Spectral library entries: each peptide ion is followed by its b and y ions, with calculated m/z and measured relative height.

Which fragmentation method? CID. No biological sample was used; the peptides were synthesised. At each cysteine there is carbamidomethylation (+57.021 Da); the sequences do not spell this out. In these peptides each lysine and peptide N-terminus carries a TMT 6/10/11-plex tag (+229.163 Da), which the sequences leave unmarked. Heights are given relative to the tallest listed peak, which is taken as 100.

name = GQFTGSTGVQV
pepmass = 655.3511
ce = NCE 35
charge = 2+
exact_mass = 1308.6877
peak_mz	intensity	label
246.145	24	y2
345.213	2	y3
402.235	6	y4
415.250	4	b2
503.282	9	y5
562.319	11	b3
590.314	4	y6
663.366	11	b4
720.388	6	b5
748.384	6	y8
807.420	17	b6
895.452	2	y9
908.468	19	b7
965.489	19	b8
1064.557	100	b9

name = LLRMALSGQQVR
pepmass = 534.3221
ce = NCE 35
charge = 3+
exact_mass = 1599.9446
peak_mz	intensity	label
175.119	10	y1
274.187	3	y2
294.167	1	y5 2+
306.723	22	b3 2+
337.683	1	y6 2+
343.254	6	b1
372.244	4	b4 2+
394.225	6	y7 2+
402.246	5	y3
407.762	7	b5 2+
429.743	1	y8 2+
456.338	9	b2
464.304	8	b6 2+
507.820	10	b7 2+
573.314	1	y10 2+
587.326	27	y5
600.360	39	b9 2+
612.439	2	b3
629.856	10	y11 2+
664.390	100	b10 2+
674.358	42	y6
713.924	37	b11 2+
787.442	14	y7
814.517	2	b5
858.479	9	y8
927.601	1	b6
989.520	9	y9
1199.713	2	b9

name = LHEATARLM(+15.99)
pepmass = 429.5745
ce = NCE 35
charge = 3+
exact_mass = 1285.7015
peak_mz	intensity	label
166.053	6	y1
240.660	34	b2 2+
279.137	7	y2
304.165	11	y5 2+
305.182	98	b3 2+
339.684	1	y6 2+
340.700	100	b4 2+
343.254	13	b1
391.224	11	b5 2+
404.205	3	y7 2+
435.238	9	y3
472.735	1	y8 2+
480.313	69	b2
504.793	6	b7 2+
506.276	25	y4
561.335	9	b8 2+
607.323	69	y5
609.356	8	b3
678.360	40	y6
680.393	4	b4
807.403	6	y7